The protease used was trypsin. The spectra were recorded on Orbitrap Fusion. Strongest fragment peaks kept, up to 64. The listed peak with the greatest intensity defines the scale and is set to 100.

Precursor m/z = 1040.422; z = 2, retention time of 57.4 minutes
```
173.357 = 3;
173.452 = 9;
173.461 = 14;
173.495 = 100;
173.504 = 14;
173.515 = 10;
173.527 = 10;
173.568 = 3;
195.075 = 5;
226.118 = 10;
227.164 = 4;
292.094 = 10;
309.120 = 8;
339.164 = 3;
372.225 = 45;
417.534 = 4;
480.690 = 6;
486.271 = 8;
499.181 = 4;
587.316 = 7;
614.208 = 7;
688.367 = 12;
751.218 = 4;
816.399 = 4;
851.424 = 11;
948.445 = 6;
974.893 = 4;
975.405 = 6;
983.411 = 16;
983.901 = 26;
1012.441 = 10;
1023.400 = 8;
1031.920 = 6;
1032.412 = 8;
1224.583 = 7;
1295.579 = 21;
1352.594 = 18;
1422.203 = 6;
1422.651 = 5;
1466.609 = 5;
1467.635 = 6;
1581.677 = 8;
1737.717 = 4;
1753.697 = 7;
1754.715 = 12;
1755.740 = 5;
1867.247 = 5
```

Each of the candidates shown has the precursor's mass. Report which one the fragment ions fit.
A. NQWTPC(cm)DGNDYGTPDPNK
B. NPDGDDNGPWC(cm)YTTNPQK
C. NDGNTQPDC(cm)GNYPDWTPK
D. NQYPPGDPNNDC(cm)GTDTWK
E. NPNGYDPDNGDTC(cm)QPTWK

Final answer: B, NPDGDDNGPWC(cm)YTTNPQK.

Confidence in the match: very strong
Identified fragments:
  372.225 y3
  486.271 y4
  587.316 y5
  688.367 y6
  851.424 y7
  1012.441 y8
  1295.579 y10
  1352.594 y11
  1581.677 y13
  1753.697 y15
  983.411 y17++
  499.181 b5
  614.208 b6
  974.893 y17-NH3++
  195.075 b2-NH3
  309.120 b3-H2O
  1031.920 parent-NH3++
  1754.715 y15 13C